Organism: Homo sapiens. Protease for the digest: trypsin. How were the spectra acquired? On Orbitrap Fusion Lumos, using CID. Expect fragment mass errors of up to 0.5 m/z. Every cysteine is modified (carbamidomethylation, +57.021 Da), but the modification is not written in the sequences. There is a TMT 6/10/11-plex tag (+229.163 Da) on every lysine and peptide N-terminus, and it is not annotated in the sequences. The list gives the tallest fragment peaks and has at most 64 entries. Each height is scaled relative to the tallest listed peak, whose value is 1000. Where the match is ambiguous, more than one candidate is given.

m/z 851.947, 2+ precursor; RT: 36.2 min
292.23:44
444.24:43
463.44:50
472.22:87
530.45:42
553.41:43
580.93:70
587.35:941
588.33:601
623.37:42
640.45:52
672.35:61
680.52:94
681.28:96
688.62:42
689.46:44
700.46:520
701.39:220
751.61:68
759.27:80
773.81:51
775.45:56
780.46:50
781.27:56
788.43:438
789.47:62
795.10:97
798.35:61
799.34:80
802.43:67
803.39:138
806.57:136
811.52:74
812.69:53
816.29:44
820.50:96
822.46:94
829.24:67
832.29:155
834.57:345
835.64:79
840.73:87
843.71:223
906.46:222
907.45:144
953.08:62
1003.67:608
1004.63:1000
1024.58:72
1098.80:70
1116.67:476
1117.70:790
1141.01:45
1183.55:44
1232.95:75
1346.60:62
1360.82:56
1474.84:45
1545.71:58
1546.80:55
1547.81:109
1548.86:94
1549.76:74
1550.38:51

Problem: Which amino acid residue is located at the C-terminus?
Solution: Lysine, K.

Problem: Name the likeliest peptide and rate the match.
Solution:
1) NQDLPPEGCSK (confidence 0.99)

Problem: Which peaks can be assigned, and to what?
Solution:
463.44: y(2)
623.37: y(3)
680.52: y(4)
906.46: y(6)
1003.67: y(7)
1116.67: y(8)
472.22: b(2)
587.35: b(3)
700.46: b(4)
1098.80: y(8)-18
780.46: b(5)-17
444.24: a(2)
672.35: a(4)
701.39: b(4) iso1
907.45: y(6) iso1

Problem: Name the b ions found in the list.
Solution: b2, b3 and b4.

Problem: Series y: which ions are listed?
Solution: y2, y3, y4, y6, y7 and y8.

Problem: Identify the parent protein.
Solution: DDB1- and CUL4-associated factor 5 (DCAF5, Q96JK2), residues 720 to 730.